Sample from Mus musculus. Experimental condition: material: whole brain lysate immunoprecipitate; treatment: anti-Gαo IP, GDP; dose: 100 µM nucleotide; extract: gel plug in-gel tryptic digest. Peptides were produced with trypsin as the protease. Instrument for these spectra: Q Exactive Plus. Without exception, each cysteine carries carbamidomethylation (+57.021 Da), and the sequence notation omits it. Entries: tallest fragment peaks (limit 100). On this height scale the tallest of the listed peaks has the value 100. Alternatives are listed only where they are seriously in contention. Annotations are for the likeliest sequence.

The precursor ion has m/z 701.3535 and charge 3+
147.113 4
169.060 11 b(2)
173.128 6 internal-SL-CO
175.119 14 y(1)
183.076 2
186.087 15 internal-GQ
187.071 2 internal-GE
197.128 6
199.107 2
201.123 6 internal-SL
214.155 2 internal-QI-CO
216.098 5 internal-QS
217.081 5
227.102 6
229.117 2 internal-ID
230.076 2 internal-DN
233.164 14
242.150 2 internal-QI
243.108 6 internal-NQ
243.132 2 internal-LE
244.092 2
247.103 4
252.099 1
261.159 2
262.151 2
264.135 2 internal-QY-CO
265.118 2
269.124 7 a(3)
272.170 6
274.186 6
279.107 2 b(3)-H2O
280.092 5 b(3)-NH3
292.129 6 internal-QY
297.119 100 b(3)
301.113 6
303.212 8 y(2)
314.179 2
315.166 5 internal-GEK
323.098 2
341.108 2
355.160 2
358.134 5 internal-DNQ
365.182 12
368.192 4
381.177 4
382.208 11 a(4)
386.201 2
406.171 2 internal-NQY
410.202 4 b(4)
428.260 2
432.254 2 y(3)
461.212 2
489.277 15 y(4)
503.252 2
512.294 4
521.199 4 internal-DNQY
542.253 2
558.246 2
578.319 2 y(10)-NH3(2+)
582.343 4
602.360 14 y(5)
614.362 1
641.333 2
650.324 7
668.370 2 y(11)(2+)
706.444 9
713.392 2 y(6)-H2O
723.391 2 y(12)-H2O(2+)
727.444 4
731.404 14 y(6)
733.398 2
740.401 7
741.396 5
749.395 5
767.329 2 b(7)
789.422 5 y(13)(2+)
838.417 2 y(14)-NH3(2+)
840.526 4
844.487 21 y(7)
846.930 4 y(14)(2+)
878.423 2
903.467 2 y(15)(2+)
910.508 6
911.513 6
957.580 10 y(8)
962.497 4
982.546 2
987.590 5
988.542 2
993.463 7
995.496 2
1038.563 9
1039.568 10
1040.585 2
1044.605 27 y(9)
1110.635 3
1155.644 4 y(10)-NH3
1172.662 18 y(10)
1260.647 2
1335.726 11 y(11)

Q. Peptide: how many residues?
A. 18 residues in total.

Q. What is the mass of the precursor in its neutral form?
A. Multiplying (m/z − 1.00728) by 3 gives a neutral mass of 2101.039 Da.

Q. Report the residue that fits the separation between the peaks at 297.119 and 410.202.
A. Between the peaks lies a gap of 113.083, matching leucine or isoleucine (L/I), for which the residue mass is 113.084.

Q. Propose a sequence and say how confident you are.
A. (pyro)-QGQIDNQYQSLLELGEKR (99%)

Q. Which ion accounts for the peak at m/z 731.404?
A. That peak, m/z 731.404, is y(6): the last 6 residues (ELGEKR), charge 1+.

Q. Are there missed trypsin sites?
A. 1 missed: after K17.